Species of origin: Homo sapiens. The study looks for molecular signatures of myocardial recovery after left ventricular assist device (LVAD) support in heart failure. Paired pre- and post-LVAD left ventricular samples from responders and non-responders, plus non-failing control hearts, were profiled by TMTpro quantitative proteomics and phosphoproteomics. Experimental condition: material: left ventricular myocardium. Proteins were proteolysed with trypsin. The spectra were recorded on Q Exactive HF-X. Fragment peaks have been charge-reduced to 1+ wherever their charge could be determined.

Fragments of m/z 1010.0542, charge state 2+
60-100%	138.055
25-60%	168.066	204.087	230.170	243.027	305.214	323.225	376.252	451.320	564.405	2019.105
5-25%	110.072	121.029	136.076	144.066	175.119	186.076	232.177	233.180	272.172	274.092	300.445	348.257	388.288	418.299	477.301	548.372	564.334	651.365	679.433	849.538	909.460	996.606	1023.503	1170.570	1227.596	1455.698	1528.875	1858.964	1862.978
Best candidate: (tmtpro)-ATSSSGNNFGLDLK(tmtpro)
Confidence: secure
Alternatives: -
Mods: a TMTpro tag on the N-terminus and a TMTpro tag on K14
Molecular formula: C75[13C]14H145N19[15N]4O29
Calculated monoisotopic mass: 2018.0930 Da
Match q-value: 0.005
Organism: Homo sapiens
What each peak is: 451.320 y1, 564.405 y2, 679.433 y3, 849.538 y5, 996.606 y6, 376.252 b1, 477.301 b2, 564.334 b3, 651.365 b4, 909.460 b7, 1023.503 b8, 1170.570 b9, 1227.596 b10, 1455.698 b12, 348.257 a1, 2019.105 precursor, 305.214 tag ion